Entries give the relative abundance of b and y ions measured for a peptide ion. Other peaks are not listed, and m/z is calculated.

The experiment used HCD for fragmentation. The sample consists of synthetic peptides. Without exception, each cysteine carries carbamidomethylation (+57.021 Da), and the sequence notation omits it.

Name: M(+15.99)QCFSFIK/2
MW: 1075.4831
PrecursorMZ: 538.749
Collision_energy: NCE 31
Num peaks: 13
147.113 73 y1
260.197 31 y2
276.101 29 b2
401.202 6 y6^2
407.265 20 y3
436.132 15 b3
494.297 35 y4
583.200 7 b4
641.366 44 y5
670.232 4 b5
801.396 100 y6
817.301 4 b6
929.455 16 y7

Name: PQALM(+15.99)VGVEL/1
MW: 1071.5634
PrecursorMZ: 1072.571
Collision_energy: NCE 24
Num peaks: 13
226.119 2 b2
297.156 5 b3
410.240 12 b4
516.303 5 y5
557.275 45 b5
656.344 81 b6
663.338 21 y6
713.365 21 b7
776.422 8 y7
812.433 100 b8
847.459 7 y8
941.476 85 b9
975.518 1 y9

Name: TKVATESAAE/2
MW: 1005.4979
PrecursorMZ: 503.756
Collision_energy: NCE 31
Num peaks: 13
148.060 100 y1
219.098 64 y2
230.150 11 b2
290.135 5 y3
329.218 7 b3
359.193 5 b7^2
377.167 5 y4
394.711 3 b8^2
400.255 15 b4
630.346 10 b6
717.378 14 b7
788.415 36 b8
859.452 19 b9

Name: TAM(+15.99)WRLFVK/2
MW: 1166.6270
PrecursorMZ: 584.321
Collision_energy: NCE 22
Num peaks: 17
147.113 82 y1
173.092 13 b2
246.181 43 y2
320.127 5 b3
393.250 10 y3
461.734 26 b7^2
498.278 53 y7^2
506.334 9 y4
511.268 33 b8^2
533.797 20 y8^2
662.308 6 b5
662.435 9 y5
775.392 9 b6
848.514 22 y6
922.460 50 b7
995.549 11 y7
1021.529 100 b8

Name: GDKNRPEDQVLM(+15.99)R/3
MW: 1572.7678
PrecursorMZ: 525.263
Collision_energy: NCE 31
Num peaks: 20
173.056 10 b2
175.119 26 y1
286.151 6 b5^2
322.154 6 y2
399.199 10 b7^2
415.194 6 b4
435.238 45 y3
456.712 48 b8^2
502.247 16 y8^2
520.741 23 b9^2
534.307 26 y4
570.276 13 b10^2
571.295 6 b5
580.298 23 y9^2
626.818 13 b11^2
637.320 100 y10^2
662.365 23 y5
701.367 32 y11^2
1003.488 6 y8
1040.476 10 b9

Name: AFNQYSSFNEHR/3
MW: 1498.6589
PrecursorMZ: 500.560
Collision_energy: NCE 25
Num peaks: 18
175.119 5 y1
219.113 20 b2
312.178 8 y2
333.156 4 b3
351.670 4 y5^2
395.186 7 y6^2
438.702 20 y7^2
441.220 4 y3
461.214 3 b4
520.233 32 y8^2
555.263 12 y4
584.263 15 y9^2
641.284 100 y10^2
702.332 8 y5
714.818 14 y11^2
789.364 13 y6
876.396 26 y7
1039.459 23 y8